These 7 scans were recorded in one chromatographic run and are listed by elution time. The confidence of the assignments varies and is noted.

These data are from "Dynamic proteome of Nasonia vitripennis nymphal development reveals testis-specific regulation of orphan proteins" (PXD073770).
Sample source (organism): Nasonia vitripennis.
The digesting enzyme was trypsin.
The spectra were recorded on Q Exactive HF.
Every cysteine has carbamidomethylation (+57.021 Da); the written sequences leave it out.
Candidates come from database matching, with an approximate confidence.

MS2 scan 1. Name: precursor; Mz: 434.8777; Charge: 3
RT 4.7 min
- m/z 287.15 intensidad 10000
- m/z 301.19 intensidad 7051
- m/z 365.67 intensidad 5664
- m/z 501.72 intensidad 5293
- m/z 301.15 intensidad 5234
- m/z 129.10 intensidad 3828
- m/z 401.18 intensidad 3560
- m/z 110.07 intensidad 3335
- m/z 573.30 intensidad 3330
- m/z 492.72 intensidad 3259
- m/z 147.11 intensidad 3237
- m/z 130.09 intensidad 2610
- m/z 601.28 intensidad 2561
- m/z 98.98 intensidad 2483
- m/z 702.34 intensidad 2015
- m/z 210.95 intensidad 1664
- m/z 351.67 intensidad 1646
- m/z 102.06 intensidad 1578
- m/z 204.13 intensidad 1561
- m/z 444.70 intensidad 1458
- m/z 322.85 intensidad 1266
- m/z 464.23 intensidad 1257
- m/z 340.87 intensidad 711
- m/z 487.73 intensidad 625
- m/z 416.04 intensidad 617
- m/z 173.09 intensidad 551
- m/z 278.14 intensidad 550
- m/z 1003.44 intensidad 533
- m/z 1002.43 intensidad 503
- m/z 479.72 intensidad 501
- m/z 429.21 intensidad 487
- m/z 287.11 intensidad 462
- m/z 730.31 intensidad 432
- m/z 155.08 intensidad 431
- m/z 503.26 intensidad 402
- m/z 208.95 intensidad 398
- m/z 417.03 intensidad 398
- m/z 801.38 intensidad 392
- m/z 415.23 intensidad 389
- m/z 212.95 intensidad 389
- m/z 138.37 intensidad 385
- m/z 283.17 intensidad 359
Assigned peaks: y1 147.11, y2 204.13, y3 301.19, y4 415.23, y6 573.30, y6 2+ 287.15, y7 702.34, y7 2+ 351.67, b4 464.23, b5 601.28, b5 2+ 301.15, b6 730.31, b6 2+ 365.67, b7 801.38, b7 2+ 401.18, b8 2+ 444.70, b9 1002.43, b9 2+ 501.72, y1-H2O 129.10, y1-NH3 130.09, y3-H2O 283.17, y6-H2O 2+ 278.14, b9-H2O 2+ 492.72, precursor-NH3 3+ 429.21, internal-PG 155.08, E immonium 102.06, H immonium 110.07, b9 13C 1003.44
Likeliest peptide: GRYSHEASNPGK
Chance of being right: 0.99
Other candidates: n/a

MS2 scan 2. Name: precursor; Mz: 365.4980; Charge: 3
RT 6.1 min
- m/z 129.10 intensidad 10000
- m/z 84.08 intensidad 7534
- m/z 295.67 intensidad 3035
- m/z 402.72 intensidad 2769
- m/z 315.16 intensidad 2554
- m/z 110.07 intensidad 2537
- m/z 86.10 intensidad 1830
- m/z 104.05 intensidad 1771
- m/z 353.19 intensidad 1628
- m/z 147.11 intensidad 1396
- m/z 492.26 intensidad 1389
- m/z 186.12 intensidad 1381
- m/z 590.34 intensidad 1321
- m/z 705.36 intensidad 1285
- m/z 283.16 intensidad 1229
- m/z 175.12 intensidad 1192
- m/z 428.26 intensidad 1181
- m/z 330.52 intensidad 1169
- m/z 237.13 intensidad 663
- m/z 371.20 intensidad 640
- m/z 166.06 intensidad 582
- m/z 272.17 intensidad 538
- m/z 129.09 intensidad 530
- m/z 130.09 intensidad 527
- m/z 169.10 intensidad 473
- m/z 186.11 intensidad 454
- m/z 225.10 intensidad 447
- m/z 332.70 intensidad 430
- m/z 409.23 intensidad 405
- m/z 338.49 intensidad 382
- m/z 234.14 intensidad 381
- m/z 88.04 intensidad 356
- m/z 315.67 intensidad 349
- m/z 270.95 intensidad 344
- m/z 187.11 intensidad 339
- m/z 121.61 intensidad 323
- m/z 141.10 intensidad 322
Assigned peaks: y1 147.11, y2 234.14, y3 371.20, y3 2+ 186.11, y1-H2O 129.10, y1-NH3 130.09, y3-H2O 353.19, K-NH3 immonium 84.08, D immonium 88.04, M immonium 104.05, H immonium 110.07
Likeliest peptide: KMMDAM[+15.9949]HSK
Chance of being right: 0.40
Other candidates: KMM[+15.9949]DAMHSK 0.35; KM[+15.9949]MDAMHSK 0.15

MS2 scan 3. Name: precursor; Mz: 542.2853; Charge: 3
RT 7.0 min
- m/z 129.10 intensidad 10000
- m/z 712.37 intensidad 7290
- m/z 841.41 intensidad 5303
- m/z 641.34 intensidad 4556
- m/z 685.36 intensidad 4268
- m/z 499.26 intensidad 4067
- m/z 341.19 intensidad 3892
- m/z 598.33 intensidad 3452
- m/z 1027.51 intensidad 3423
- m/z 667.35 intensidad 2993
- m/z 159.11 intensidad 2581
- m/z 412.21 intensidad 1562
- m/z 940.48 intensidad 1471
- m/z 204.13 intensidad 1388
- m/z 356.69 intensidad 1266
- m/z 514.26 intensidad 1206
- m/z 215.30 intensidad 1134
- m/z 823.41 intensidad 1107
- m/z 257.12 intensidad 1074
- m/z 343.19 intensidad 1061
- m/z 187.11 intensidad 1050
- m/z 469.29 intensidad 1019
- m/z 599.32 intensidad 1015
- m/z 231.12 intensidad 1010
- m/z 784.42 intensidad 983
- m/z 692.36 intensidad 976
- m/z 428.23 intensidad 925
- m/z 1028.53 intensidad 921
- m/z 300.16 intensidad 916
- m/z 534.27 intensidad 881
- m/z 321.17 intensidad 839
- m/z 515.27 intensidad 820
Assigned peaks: y2 204.13, y3 341.19, y4 469.29, y6 641.34, y6 2+ 321.17, y7 712.37, y7 2+ 356.69, y8 841.41, y9 940.48, y10 1027.51, y10 2+ 514.26, y12 2+ 599.32, b4 300.16, b5 428.23, b6 499.26, b7 598.33, b8 685.36, b8 2+ 343.19, b9 784.42, y1-H2O 129.10, y2-NH3 187.11, y8-H2O 823.41, y8-H2O 2+ 412.21, b8-H2O 667.35, internal-GQA 257.12
Likeliest peptide: GGKGQAVSVEAGDKHGK
Chance of being right: 0.99
Other candidates: n/a

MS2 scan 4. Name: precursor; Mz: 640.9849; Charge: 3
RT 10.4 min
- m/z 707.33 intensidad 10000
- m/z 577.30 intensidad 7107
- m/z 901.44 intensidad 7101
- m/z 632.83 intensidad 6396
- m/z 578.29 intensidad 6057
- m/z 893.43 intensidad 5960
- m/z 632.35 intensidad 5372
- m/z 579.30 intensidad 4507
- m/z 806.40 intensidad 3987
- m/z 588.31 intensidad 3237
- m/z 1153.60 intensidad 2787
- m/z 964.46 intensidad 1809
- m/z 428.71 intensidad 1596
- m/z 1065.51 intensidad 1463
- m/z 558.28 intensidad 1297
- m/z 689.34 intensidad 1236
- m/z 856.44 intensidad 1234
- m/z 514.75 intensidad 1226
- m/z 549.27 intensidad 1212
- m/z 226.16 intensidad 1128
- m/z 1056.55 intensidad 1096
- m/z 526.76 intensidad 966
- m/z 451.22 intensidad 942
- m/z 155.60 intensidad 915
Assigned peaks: y5 578.29, y6 707.33, y7 806.40, y8 893.43, y9 964.46, y10 1065.51, b8 2+ 428.71, b10 2+ 514.75, b11 2+ 558.28, b11-H2O 2+ 549.27, internal-KP 226.16
Likeliest peptide: RKPSANSDTASVESTQSR
Chance of being right: 0.90
Other candidates: n/a

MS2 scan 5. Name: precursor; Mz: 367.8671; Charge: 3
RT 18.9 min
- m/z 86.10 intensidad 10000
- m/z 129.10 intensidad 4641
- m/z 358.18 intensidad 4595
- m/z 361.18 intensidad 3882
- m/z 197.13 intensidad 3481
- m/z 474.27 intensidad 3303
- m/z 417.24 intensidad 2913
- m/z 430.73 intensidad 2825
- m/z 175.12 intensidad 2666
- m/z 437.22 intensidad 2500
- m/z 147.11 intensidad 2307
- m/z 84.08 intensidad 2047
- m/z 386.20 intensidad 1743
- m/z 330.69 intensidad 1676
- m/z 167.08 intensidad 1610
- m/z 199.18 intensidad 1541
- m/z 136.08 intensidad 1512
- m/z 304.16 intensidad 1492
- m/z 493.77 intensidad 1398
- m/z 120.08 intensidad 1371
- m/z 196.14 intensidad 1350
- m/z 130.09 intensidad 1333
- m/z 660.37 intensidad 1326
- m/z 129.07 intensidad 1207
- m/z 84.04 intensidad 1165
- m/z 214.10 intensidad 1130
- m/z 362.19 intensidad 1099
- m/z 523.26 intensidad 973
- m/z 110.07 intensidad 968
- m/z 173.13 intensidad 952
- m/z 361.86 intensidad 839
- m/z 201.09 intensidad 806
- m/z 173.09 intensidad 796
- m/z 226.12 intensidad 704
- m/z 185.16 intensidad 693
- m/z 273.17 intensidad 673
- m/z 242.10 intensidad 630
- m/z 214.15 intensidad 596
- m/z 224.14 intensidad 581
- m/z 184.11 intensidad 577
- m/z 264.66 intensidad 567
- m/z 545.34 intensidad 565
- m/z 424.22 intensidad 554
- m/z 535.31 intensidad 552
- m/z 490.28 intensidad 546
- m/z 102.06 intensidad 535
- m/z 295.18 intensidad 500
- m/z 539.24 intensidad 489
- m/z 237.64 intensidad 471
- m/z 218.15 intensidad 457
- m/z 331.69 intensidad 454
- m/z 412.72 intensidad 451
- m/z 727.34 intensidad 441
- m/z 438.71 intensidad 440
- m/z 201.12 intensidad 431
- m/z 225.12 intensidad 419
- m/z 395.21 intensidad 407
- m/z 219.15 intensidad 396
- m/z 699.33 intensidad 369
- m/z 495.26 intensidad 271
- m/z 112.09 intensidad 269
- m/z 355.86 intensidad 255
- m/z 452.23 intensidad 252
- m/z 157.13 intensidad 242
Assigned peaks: y1 175.12, y2 304.16, y3 417.24, y4 545.34, y4 2+ 273.17, y5 660.37, y5 2+ 330.69, y6 2+ 395.21, y7 2+ 430.73, y4-NH3 2+ 264.66, y6-H2O 2+ 386.20, b2-H2O 224.14, b2-NH3 225.12, b3-H2O 295.18, b4-H2O 424.22, b5-H2O 539.24, a2 214.15, precursor-H2O 3+ 361.86, precursor-NH3 3+ 362.19, E-H2O immonium 84.04, K-NH3 immonium 84.08, L/I immonium 86.10, E immonium 102.06, R-NH3 immonium 112.09
Likeliest peptide: QIAEDKLER
Chance of being right: 0.99
Other candidates: n/a

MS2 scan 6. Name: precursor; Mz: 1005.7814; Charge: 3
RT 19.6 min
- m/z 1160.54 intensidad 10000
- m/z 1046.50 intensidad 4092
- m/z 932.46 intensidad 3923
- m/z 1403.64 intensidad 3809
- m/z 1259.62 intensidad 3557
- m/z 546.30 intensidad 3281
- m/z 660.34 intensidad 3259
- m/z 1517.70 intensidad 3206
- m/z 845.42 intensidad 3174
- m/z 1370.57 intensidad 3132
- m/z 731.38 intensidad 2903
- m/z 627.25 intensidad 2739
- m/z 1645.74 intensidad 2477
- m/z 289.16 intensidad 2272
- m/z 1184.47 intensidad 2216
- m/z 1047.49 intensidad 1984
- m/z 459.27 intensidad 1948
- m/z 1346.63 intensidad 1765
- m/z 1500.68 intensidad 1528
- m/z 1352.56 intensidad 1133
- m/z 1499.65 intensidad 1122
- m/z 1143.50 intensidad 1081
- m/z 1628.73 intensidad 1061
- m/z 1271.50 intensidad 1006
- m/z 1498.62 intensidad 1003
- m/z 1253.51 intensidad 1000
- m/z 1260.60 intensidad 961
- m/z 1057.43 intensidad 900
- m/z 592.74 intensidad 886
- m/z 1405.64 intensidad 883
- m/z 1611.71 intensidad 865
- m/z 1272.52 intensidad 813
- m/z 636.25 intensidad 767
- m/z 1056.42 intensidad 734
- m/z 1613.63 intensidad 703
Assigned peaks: y2 289.16, y4 459.27, y5 546.30, y6 660.34, y7 731.38, y8 845.42, y9 932.46, y10 1046.50, y11 1160.54, y12 1259.62, y13 1346.63, y14 1403.64, y15 1517.70, y16 1645.74, b10 1056.42, b11 1184.47, b11 2+ 592.74, b12 1271.50, b12 2+ 636.25, b13 1370.57, b14 1498.62, y11-NH3 1143.50, y15-NH3 1500.68, y16-NH3 1628.73, b12-H2O 1253.51, b12-H2O 2+ 627.25, b13-H2O 1352.56, b10 13C 1057.43
Likeliest peptide: VANNDHSM[+15.9949]GNQSVQNGSVNNSNANSGLNR
Chance of being right: 0.99
Other candidates: n/a

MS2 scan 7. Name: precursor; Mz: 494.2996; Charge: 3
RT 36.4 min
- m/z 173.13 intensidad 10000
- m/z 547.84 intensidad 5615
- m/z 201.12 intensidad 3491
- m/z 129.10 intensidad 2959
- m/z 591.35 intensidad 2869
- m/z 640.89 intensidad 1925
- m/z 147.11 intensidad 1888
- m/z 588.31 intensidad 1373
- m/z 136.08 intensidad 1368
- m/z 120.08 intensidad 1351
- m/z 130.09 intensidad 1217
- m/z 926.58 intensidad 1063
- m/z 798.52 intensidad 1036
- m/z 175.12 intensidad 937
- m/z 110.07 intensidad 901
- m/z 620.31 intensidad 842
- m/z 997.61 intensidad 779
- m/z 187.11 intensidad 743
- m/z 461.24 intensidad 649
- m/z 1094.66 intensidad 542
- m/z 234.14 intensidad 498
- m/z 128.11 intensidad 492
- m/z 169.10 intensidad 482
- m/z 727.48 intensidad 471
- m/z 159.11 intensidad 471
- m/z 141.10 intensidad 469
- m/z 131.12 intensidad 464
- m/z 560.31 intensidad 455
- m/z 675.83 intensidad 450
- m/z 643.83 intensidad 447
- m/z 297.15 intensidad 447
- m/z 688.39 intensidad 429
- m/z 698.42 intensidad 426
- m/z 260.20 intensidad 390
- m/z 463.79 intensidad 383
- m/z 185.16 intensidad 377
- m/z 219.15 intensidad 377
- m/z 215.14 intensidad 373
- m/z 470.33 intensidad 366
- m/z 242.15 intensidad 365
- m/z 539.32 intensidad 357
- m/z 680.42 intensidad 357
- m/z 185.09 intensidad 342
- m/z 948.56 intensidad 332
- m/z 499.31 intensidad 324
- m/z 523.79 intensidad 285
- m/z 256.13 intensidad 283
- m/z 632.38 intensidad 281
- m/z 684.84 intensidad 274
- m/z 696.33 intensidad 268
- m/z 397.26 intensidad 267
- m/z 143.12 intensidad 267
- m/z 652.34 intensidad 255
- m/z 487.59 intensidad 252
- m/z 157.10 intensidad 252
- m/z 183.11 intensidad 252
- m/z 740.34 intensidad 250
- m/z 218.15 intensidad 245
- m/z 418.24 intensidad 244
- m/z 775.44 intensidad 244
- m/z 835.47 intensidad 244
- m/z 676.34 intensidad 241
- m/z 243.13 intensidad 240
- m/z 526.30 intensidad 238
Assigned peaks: y1 147.11, y2 260.20, y4 470.33, y6 727.48, y7 798.52, y8 926.58, y8 2+ 463.79, y9 997.61, y9 2+ 499.31, y10 1094.66, y10 2+ 547.84, y11 2+ 591.35, y12 2+ 640.89, b2 201.12, y1-H2O 129.10, y1-NH3 130.09, y10-NH3 2+ 539.32, y12-NH3 2+ 632.38, b2-H2O 183.11, a2 173.13, internal-PA-CO 141.10, internal-SP-CO 157.10, internal-VS-CO 159.11, internal-PA 169.10, internal-SP 185.09, internal-VS 187.11, internal-SPA 256.13, internal-PAQ 297.15
Likeliest peptide: TVVSPAQATRPIIK
Chance of being right: 0.99
Other candidates: n/a